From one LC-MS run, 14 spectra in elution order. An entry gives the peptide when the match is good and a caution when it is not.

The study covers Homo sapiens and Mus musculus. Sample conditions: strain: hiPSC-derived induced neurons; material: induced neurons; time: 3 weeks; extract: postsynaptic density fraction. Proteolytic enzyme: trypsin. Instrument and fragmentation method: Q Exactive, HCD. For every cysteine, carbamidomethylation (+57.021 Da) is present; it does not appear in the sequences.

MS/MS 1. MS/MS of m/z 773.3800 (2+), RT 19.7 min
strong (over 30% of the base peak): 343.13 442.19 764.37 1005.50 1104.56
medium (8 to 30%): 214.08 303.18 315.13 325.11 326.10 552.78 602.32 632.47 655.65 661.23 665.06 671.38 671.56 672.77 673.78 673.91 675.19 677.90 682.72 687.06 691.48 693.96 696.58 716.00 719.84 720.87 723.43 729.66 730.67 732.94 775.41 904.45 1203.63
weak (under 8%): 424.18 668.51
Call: [Acetyl]-NGEVVTESQKEQR - 85%
Chemical formula: C62H104N20O26
Theoretical neutral mass: 1544.7431 Da
Matched intensity: 59%
Taxon: Homo sapiens
Matched peaks: 214.08 -> b2, 303.18 -> y2, 315.13 -> a3, 325.11 -> b3-H2O, 326.10 -> b3-NH3, 343.13 -> b3, 424.18 -> b4-H2O, 442.19 -> b4, 552.78 -> y9^2, 602.32 -> y10^2, 764.37 -> prec-H2O^2, 775.41 -> y6, 904.45 -> y7, 1005.50 -> y8, 1104.56 -> y9, 1203.63 -> y10

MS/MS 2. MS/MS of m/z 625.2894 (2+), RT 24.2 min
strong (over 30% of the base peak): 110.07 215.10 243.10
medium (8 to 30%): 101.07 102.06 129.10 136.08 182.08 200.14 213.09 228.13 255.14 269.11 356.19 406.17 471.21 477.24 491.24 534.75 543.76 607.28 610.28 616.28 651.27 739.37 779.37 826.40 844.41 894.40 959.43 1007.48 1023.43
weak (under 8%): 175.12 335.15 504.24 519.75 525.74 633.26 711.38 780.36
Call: [Delta:H(2)C(2)]-SELDKSSAHSY - 80%
Matched peaks: 102.06 -> imm E, 110.07 -> imm H, 136.08 -> imm Y, 182.08 -> y1, 215.10 -> a2, 243.10 -> b2, 269.11 -> y2, 356.19 -> b3, 406.17 -> y3, 471.21 -> b4, 491.24 -> b9^2, 504.24 -> y9^2, 525.74 -> b10-H2O^2, 534.75 -> b10^2, 616.28 -> prec-H2O^2, 633.26 -> y6-H2O, 651.27 -> y6, 779.37 -> y7, 826.40 -> b8-H2O, 844.41 -> b8, 894.40 -> y8, 1007.48 -> y9

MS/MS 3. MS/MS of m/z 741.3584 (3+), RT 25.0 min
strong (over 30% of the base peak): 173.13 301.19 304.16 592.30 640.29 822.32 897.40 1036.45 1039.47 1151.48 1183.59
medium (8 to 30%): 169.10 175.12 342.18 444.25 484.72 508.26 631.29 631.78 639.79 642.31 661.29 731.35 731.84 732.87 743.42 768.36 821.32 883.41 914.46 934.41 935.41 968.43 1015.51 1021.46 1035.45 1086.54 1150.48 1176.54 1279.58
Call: KGEGTTTAEAAPATGSKPDEPGK + a sodium ion in place of a proton (+21.982 Da) (site open) - 40%
Matched peaks: 169.10 -> b2-NH3, 301.19 -> y3, 484.72 -> b10^2, 508.26 -> y10^2, 592.30 -> y12^2, 642.31 -> y6, 768.36 -> b8, 897.40 -> b9, 914.46 -> y9, 968.43 -> b10, 1015.51 -> y10, 1021.46 -> b11-H2O, 1039.47 -> b11, 1086.54 -> y11, 1183.59 -> y12

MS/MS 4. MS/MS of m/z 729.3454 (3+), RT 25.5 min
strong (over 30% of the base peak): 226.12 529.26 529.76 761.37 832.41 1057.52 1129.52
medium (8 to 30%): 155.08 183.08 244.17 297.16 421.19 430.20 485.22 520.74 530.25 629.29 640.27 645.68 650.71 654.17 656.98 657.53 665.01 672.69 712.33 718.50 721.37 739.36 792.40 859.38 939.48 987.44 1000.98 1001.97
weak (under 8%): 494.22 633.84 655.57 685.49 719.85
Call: KGEGDAATEQAAPQAPASSE[Methyl]EK - 20% / KGEGDAATEQAAPQAPASSEE[Methyl]K - 20%
Matched peaks (top candidate): 226.12 -> int. PQ, 297.16 -> b3-H2O, 421.19 -> b9-H2O^2, 430.20 -> b9^2, 485.22 -> b10-H2O^2, 494.22 -> b10^2, 520.74 -> b11-H2O^2, 529.26 -> y10^2, 629.29 -> b7, 712.33 -> b8-H2O, 719.85 -> y14-H2O^2, 761.37 -> y7, 832.41 -> y8, 859.38 -> b9, 987.44 -> b10, 1057.52 -> y10, 1129.52 -> b12

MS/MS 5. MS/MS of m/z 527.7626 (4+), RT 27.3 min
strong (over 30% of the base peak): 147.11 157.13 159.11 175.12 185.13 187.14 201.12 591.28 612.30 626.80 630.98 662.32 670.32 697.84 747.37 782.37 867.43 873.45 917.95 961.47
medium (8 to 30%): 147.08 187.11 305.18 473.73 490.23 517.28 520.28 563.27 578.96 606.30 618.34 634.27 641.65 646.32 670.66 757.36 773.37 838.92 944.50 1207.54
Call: VSSTGLS[Formyl]LKKEEEEEEASK - 55% / VSSTGLSLK[Formyl]KEEEEEEASK - 25%
Matched peaks (top candidate): 147.11 -> y1, 159.11 -> a2, 187.11 -> b2, 305.18 -> y3, 563.27 -> y5, 612.30 -> y16^3, 670.32 -> y18^3, 782.37 -> y13^2, 838.92 -> y14^2, 867.43 -> y15^2, 917.95 -> y16^2, 961.47 -> y17^2, 1207.54 -> y10

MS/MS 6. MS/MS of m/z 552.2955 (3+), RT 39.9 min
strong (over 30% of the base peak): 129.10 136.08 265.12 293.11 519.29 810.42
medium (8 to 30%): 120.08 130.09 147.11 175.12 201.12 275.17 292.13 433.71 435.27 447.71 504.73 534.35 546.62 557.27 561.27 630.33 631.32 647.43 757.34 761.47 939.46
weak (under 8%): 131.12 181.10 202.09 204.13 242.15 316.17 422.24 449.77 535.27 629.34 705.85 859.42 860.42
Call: K[Formyl]REDAEHNLVLFR - 20% / [Formyl]-KREDAEHNLVLFR - 15%
Matched peaks (top candidate): 120.08 -> imm F, 129.10 -> a1, 175.12 -> y1, 435.27 -> y3, 447.71 -> b7^2, 449.77 -> y7^2, 504.73 -> b8^2, 534.35 -> y4, 546.62 -> prec-NH3^3, 557.27 -> b4, 561.27 -> b9^2, 647.43 -> y5, 757.34 -> b6, 761.47 -> y6

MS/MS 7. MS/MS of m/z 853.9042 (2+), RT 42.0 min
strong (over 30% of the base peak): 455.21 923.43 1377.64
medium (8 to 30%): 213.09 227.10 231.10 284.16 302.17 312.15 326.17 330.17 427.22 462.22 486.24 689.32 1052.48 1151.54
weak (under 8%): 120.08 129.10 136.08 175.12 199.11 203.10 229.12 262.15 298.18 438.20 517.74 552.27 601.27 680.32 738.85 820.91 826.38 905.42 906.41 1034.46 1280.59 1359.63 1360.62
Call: [Formyl]-TTVPEVEPPQDSHSR - 85%
Chemical formula: C71H111N21O28
Theoretical neutral mass: 1705.7907 Da
Matched intensity: 97%
Taxon: Homo sapiens
Matched peaks: 175.12 -> y1, 199.11 -> int. PE-CO, 203.10 -> a2, 213.09 -> b2-H2O, 227.10 -> int. PE, 229.12 -> int. EV, 231.10 -> b2, 262.15 -> y2, 298.18 -> int. TVP, 302.17 -> a3, 312.15 -> b3-H2O, 326.17 -> int. VPE, 330.17 -> b3, 427.22 -> b4, 438.20 -> int. PPQD, 455.21 -> int. PEVE, 462.22 -> y8^2, 486.24 -> y4, 517.74 -> y9-H2O^2, 552.27 -> int. PEVEP, 601.27 -> y5, 680.32 -> y12-H2O^2, 689.32 -> y12^2, 738.85 -> y13^2, 826.38 -> y7, 905.42 -> y8-H2O, 906.41 -> y8-NH3, 923.43 -> y8, 1034.46 -> y9-H2O, 1052.48 -> y9, 1151.54 -> y10, 1280.59 -> y11, 1359.63 -> y12-H2O, 1360.62 -> y12-NH3, 1377.64 -> y12

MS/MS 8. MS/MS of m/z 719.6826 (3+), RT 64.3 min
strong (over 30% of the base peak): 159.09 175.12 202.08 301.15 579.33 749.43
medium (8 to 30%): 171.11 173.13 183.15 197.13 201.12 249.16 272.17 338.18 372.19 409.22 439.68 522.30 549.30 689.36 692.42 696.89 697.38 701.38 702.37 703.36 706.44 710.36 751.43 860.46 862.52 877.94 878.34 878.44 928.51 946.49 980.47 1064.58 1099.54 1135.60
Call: SNVASSAACSSASS[Formyl]LGLGLAYR - 45% / SNVASSAACSSAS[Formyl]SLGLGLAYR - 40%
Taxon: Homo sapiens
Matched peaks (top candidate): 171.11 -> int. VA, 175.12 -> y1, 202.08 -> b2, 301.15 -> b3, 338.18 -> y2, 372.19 -> b4, 409.22 -> y3, 522.30 -> y4, 579.33 -> y5, 692.42 -> y6, 749.43 -> y7, 862.52 -> y8, 1064.58 -> y10

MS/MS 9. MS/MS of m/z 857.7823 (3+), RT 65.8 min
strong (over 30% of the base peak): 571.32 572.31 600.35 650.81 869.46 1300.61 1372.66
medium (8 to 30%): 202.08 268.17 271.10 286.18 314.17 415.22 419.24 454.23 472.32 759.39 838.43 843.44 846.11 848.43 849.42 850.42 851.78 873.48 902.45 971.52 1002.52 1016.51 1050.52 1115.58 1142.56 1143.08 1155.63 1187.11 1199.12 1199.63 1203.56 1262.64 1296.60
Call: [Acetyl]-RQIQSLTCEVDGLRGTNEALLR - 30%
Matched peaks: 314.17 -> int. EAL, 472.32 -> y4, 600.35 -> y11^2, 851.78 -> prec-H2O^3, 873.48 -> y8, 902.45 -> y16^2, 1002.52 -> y18^2, 1050.52 -> b18^2, 1142.56 -> b20^2, 1187.11 -> y21^2, 1199.12 -> b21^2, 1199.63 -> b21^2+i, 1372.66 -> b11

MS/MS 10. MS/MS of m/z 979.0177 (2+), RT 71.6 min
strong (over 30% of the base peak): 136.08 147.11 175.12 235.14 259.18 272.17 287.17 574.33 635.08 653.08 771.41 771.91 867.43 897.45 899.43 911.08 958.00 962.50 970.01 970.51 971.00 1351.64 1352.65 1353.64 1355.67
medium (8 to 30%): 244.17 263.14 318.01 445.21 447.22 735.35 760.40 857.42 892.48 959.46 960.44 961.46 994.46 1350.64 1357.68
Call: [Delta:H(2)C(2)]-FLEQQNAALRGELSQAR - 35%
Matched peaks: 175.12 -> y1, 259.18 -> a2, 287.17 -> b2, 574.33 -> y5, 760.40 -> y7, 771.41 -> y14^2, 771.91 -> y14^2+i, 857.42 -> b7, 892.48 -> y16^2, 970.01 -> prec-H2O^2, 970.51 -> prec-NH3^2

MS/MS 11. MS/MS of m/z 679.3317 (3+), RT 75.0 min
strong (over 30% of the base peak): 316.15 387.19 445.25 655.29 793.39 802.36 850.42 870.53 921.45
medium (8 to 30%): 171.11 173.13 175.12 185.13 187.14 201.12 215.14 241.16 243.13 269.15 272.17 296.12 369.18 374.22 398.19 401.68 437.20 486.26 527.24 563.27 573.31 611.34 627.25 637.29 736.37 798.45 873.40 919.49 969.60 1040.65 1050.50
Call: [Delta:H(2)C(2)]-ELEEQFALEAGGYQAGAAR - 90%
Theoretical neutral mass: 2034.9647 Da
Matched intensity: 57%
Matched peaks: 175.12 -> y1, 185.13 -> int. AL, 215.14 -> int. LE-CO, 241.16 -> a2, 243.13 -> int. LE, 269.15 -> b2, 374.22 -> y4, 398.19 -> b3, 445.25 -> y5, 527.24 -> b4, 573.31 -> y6, 637.29 -> b5-H2O, 655.29 -> b5, 736.37 -> y7, 793.39 -> y8, 802.36 -> b6, 850.42 -> y9, 873.40 -> b7, 921.45 -> y10, 1050.50 -> y11

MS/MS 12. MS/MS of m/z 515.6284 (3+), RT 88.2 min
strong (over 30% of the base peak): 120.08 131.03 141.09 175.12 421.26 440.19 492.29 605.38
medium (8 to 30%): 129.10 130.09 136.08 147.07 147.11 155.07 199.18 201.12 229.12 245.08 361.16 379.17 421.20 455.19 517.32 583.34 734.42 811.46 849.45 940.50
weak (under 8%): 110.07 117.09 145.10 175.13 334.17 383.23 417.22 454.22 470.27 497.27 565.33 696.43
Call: none found

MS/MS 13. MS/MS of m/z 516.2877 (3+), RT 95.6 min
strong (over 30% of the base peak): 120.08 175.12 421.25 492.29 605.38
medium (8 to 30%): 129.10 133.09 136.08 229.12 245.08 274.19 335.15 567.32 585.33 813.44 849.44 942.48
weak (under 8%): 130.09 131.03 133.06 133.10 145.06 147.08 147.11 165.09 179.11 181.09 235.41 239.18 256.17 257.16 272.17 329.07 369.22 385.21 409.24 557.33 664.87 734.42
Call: [Formyl]-KVESLLDELAFVR - 60% / KVES[Formyl]LLDELAFVR - 5%
Matched peaks (top candidate): 120.08 -> imm F, 129.10 -> a1, 175.12 -> y1, 229.12 -> int. VE, 245.08 -> int. DE, 256.17 -> b2, 257.16 -> y2-NH3, 274.19 -> y2, 385.21 -> b3, 421.25 -> y3, 492.29 -> y4, 557.33 -> a5, 567.32 -> b5-H2O, 585.33 -> b5, 605.38 -> y5, 734.42 -> y6, 813.44 -> b7, 849.44 -> y7, 942.48 -> b8

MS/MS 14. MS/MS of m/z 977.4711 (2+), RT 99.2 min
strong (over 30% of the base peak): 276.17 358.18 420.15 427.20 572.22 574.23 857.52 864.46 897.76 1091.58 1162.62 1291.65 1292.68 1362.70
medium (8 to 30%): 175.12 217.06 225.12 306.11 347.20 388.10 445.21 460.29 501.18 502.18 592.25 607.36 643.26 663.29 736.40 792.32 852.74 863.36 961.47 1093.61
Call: LD[Dehydrated]FSM[Oxidation]AEALNQEFLATR - 85%
Chemical formula: C86H132N22O28S
Theoretical neutral mass: 1952.9302 Da
Matched intensity: 69%
Matched peaks: 175.12 -> y1, 276.17 -> y2, 306.11 -> int. SM[Oxidation]A, 347.20 -> y3, 358.18 -> b3, 427.20 -> b4-H2O, 445.21 -> b4, 460.29 -> y4, 574.23 -> b5-H2O, 592.25 -> b5, 607.36 -> y5, 663.29 -> b6, 736.40 -> y6, 792.32 -> b7, 863.36 -> b8, 864.46 -> y7, 961.47 -> y8-NH3, 1091.58 -> y9, 1162.62 -> y10, 1291.65 -> y11, 1362.70 -> y12